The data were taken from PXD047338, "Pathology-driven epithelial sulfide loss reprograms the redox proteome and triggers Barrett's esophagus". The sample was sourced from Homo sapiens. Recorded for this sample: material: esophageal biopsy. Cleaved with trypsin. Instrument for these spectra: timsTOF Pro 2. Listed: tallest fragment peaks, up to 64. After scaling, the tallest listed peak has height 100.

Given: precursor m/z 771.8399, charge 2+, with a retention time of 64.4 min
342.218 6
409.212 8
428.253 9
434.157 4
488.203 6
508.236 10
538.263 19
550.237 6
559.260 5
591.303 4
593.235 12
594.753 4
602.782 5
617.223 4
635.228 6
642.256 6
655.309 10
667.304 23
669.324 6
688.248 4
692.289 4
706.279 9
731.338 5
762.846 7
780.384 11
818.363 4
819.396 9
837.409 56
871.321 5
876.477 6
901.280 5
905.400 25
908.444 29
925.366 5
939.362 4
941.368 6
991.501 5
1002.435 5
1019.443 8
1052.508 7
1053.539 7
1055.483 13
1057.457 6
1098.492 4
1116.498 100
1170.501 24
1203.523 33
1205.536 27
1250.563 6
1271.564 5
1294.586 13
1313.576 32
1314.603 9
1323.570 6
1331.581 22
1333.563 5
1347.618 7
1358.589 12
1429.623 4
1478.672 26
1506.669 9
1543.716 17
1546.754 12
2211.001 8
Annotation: 409.212 = y3, 538.263 = y4, 667.304 = y5, 780.384 = y6, 837.409 = y7, 908.444 = y8, 1055.483 = y9, 1170.501 = y10, 1271.564 = y11, 1358.589 = y12, 1429.623 = y13, 488.203 = b5, 635.228 = b6, 706.279 = b7, 819.396 = y7-H2O, 1294.586 = y12-CH4SO, 617.223 = b6-H2O, 688.248 = b7-H2O, 762.846 = p-H2O++
Sequences that fit:
#1 (ac)-AASTDM(ox)AGLEESFR, 0.99
Modifications: acetylation on the N-terminus and oxidation on M6; Chemical formula: C63H99N17O26S; Theoretical neutral mass: 1541.6668 Da; Error: -1.0 ppm; Matched intensity: 34%; Cleavages seen: 11 of 13; Protein: Tubulin polymerization-promoting protein family member 3 (TPPP3, Q9BW30); Residues: 2-15; Measured neutral mass: 1541.665 Da